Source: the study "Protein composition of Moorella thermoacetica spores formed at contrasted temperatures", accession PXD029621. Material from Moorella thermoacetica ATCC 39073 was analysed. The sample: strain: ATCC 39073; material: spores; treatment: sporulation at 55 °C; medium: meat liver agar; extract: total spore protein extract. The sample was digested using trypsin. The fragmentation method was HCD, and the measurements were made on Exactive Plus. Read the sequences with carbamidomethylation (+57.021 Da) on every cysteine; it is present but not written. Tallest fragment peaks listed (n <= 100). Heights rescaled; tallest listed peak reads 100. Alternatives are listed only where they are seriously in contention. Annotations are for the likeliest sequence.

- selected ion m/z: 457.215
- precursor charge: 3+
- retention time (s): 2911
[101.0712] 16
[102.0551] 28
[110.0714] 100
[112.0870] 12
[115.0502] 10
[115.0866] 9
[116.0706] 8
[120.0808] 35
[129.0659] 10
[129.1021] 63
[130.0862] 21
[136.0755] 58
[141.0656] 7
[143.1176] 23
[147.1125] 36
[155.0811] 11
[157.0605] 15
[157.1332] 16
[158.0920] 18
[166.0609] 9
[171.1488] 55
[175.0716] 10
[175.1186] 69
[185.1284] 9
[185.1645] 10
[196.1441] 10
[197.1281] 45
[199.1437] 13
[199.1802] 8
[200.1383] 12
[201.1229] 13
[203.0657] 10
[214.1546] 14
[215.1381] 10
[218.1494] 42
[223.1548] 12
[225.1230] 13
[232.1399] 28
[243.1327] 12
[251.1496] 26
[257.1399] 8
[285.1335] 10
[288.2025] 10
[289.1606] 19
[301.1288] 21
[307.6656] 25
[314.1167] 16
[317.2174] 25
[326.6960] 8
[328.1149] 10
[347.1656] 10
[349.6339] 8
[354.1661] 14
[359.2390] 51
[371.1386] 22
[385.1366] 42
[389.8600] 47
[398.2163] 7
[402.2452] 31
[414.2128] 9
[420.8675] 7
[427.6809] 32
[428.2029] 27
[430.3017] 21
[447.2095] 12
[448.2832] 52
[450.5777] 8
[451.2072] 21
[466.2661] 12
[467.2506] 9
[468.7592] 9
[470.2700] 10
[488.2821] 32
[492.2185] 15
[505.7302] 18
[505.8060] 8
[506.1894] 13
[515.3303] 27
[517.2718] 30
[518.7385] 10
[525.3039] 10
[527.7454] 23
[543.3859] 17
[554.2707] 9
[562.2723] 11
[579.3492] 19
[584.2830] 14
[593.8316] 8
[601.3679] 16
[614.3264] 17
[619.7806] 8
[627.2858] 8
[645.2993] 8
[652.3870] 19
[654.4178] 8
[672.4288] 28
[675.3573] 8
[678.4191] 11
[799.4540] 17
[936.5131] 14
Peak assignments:
m/z 175.1186: y1
m/z 288.2025: y2
m/z 359.2390: y3
m/z 488.2821: y4
m/z 601.3679: y5
m/z 527.7454: y9 2+
m/z 584.2830: y10 2+
m/z 389.8600: y10 3+
m/z 428.2029: y11 3+
m/z 203.0657: b2
m/z 158.0920: y1-NH3
m/z 470.2700: y4-H2O
m/z 518.7385: y9-H2O 2+
m/z 175.0716: a2
m/z 451.2072: prec-H2O 3+
m/z 102.0551: imm E
m/z 112.0870: imm R-NH3
Call: SDLATENLEALR with a calcium ion in place of two protons (+37.947 Da) (unlocalised), 0.90